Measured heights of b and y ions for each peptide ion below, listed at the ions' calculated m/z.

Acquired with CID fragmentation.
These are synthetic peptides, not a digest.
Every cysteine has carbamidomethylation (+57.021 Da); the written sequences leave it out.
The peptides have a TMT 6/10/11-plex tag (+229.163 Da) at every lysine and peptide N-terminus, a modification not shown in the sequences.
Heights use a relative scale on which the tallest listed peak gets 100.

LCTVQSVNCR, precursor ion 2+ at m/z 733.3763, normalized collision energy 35
318.150 | 10 <y_5 2+>
335.150 | 5 <y_2>
343.254 | 39 <b_1>
449.193 | 13 <y_3>
503.285 | 29 <b_2>
548.261 | 12 <y_4>
635.293 | 36 <y_5>
703.401 | 62 <b_4>
763.352 | 35 <y_6>
831.460 | 56 <b_5>
862.420 | 31 <y_7>
918.492 | 37 <b_6>
963.468 | 40 <y_8>
1017.560 | 29 <b_7>
1123.498 | 100 <y_9>
1131.603 | 25 <b_8>
1291.634 | 15 <b_9>

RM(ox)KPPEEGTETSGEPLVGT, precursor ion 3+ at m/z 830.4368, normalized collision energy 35
486.292 | 13 <y_5>
607.360 | 6 <b_6 2+>
672.356 | 7 <y_7>
750.916 | 17 <b_9 2+>
815.437 | 6 <b_10 2+>
865.961 | 2 <b_11 2+>
909.477 | 2 <b_12 2+>
937.988 | 2 <b_13 2+>
1002.509 | 100 <b_14 2+>
1107.578 | 76 <b_16 2+>
1157.112 | 22 <b_17 2+>
1185.622 | 4 <b_18 2+>

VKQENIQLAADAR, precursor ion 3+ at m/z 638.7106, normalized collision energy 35
246.156 | 21 <y_2>
407.781 | 1 <b_3 2+>
472.302 | 5 <b_4 2+>
503.257 | 2 <y_5>
529.324 | 6 <b_5 2+>
585.866 | 4 <b_6 2+>
616.341 | 2 <y_6>
649.895 | 19 <b_7 2+>
706.437 | 14 <b_8 2+>
741.956 | 7 <b_9 2+>
744.400 | 2 <y_7>
777.474 | 3 <b_10 2+>
793.447 | 3 <y_12 2+>
834.988 | 100 <b_11 2+>
857.484 | 1 <y_8>
870.506 | 2 <b_12 2+>
971.527 | 2 <y_9>
1170.725 | 1 <b_6>

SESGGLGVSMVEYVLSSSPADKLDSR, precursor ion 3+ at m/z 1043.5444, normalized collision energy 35
317.202 | 1 <b_1>
424.264 | 25 <y_5 2+>
446.245 | 4 <b_2>
490.262 | 1 <y_4>
533.277 | 2 <b_3>
565.822 | 2 <y_8 2+>
590.298 | 3 <b_4>
609.338 | 4 <y_9 2+>
647.320 | 6 <b_5>
652.854 | 3 <y_10 2+>
696.370 | 3 <y_11 2+>
752.912 | 5 <y_12 2+>
760.404 | 18 <b_6>
802.446 | 1 <y_13 2+>
817.425 | 12 <b_7>
847.520 | 9 <y_5>
883.978 | 10 <y_14 2+>
916.494 | 26 <b_8>
948.499 | 4 <y_15 2+>
962.547 | 2 <y_6>
998.033 | 2 <y_16 2+>
1003.526 | 9 <b_9>
1033.584 | 3 <y_7>
1063.554 | 1 <y_17 2+>
1107.070 | 6 <y_18 2+>
1130.637 | 21 <y_8>
1134.566 | 8 <b_10>
1156.604 | 3 <y_19 2+>
1185.115 | 7 <y_20 2+>
1217.669 | 9 <y_9>
1233.635 | 7 <b_11>
1241.657 | 2 <y_21 2+>
1270.167 | 3 <y_22 2+>
1298.678 | 3 <y_23 2+>
1304.701 | 10 <y_10>
1320.186 | 4 <b_22 2+>
1342.194 | 2 <y_24 2+>
1362.677 | 13 <b_12>
1376.728 | 5 <b_23 2+>
1391.733 | 15 <y_11>
1406.715 | 4 <y_25 2+>
1434.241 | 100 <b_24 2+>
1477.757 | 11 <b_25 2+>
1504.817 | 13 <y_12>
1525.741 | 6 <b_13>
1603.885 | 5 <y_13>
1624.809 | 3 <b_14>
1737.893 | 2 <b_15>
1766.949 | 2 <y_14>
1824.925 | 1 <b_16>
1895.991 | 2 <y_15>
1911.957 | 2 <b_17>

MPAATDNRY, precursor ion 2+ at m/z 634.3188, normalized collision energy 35
334.654 | 3 <y_5 2+>
361.211 | 34 <b_1>
452.225 | 100 <y_3>
454.217 | 5 <y_8 2+>
458.263 | 1 <b_2>
529.301 | 6 <b_3>
543.782 | 10 <b_8 2+>
600.338 | 7 <b_4>
668.300 | 1 <y_5>
701.385 | 4 <b_5>
739.337 | 2 <y_6>
810.374 | 1 <y_7>
816.412 | 93 <b_6>
907.427 | 57 <y_8>
930.455 | 3 <b_7>

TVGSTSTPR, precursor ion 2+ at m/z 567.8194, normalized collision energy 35
175.119 | 23 <y_1>
272.172 | 24 <y_2>
324.669 | 4 <y_6 2+>
331.218 | 39 <b_1>
353.180 | 5 <y_7 2+>
373.219 | 15 <y_3>
402.714 | 23 <y_8 2+>
430.286 | 27 <b_2>
460.251 | 18 <y_4>
487.308 | 33 <b_3>
561.299 | 73 <y_5>
574.340 | 12 <b_4>
648.331 | 16 <y_6>
675.387 | 38 <b_5>
705.353 | 53 <y_7>
762.419 | 28 <b_6>
804.421 | 69 <y_8>
863.467 | 100 <b_7>
960.520 | 31 <b_8>

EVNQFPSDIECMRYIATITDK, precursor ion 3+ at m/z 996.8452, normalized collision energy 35
359.213 | 11 <b_1>
376.276 | 38 <y_1>
458.281 | 8 <b_2>
491.303 | 4 <y_2>
572.324 | 9 <b_3>
592.350 | 12 <y_3>
655.388 | 2 <y_9 2+>
700.383 | 26 <b_4>
705.434 | 8 <y_4>
720.908 | 3 <y_10 2+>
800.923 | 23 <y_11 2+>
806.482 | 12 <y_5>
847.451 | 38 <b_5>
865.444 | 4 <y_12 2+>
877.519 | 17 <y_6>
918.435 | 11 <b_13 2+>
921.986 | 100 <y_13 2+>
944.504 | 12 <b_6>
979.500 | 14 <y_14 2+>
999.966 | 1 <b_14 2+>
1023.016 | 4 <y_15 2+>
1031.536 | 3 <b_7>
1056.508 | 9 <b_15 2+>
1071.542 | 47 <y_16 2+>
1092.027 | 4 <b_16 2+>
1142.551 | 6 <b_17 2+>
1145.076 | 26 <y_17 2+>
1146.563 | 46 <b_8>
1153.667 | 9 <y_8>
1199.093 | 3 <b_18 2+>
1209.106 | 4 <y_18 2+>
1249.616 | 5 <b_19 2+>
1259.647 | 6 <b_9>
1266.127 | 9 <y_19 2+>
1307.130 | 81 <b_20 2+>
1309.768 | 6 <y_9>
1315.661 | 22 <y_20 2+>
1388.690 | 9 <b_10>
1548.720 | 2 <b_11>
1600.839 | 2 <y_11>
1835.862 | 3 <b_13>
1842.965 | 1 <y_13>

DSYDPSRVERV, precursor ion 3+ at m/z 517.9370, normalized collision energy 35
421.746 | 100 <y_7 2+>
479.259 | 1 <y_8 2+>
604.307 | 1 <y_10 2+>
639.812 | 1 <b_9 2+>
710.319 | 46 <b_4>

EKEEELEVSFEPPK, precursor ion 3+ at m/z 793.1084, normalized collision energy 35
285.694 | 5 <y_3 2+>
376.276 | 16 <y_1>
473.328 | 6 <y_2>
487.782 | 1 <b_4 2+>
552.303 | 5 <b_5 2+>
570.381 | 46 <y_3>
608.845 | 3 <b_6 2+>
673.366 | 22 <b_7 2+>
699.424 | 7 <y_4>
722.900 | 29 <b_8 2+>
766.906 | 25 <y_11 2+>
831.427 | 21 <y_12 2+>
839.951 | 7 <b_10 2+>
846.492 | 5 <y_5>
904.472 | 100 <b_11 2+>
933.524 | 7 <y_6>
952.998 | 4 <b_12 2+>
1032.593 | 2 <y_7>
1103.599 | 1 <b_5>

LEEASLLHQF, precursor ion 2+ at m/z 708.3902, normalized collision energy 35
294.145 | 3 <y_2>
343.254 | 1 <b_1>
431.204 | 12 <y_3>
472.297 | 3 <b_2>
544.288 | 4 <y_4>
561.821 | 21 <b_8 2+>
601.339 | 4 <b_3>
625.851 | 100 <b_9 2+>
657.372 | 1 <y_5>
672.377 | 3 <b_4>
759.409 | 5 <b_5>
815.441 | 2 <y_7>
872.493 | 17 <b_6>
985.577 | 53 <b_7>
1122.636 | 11 <b_8>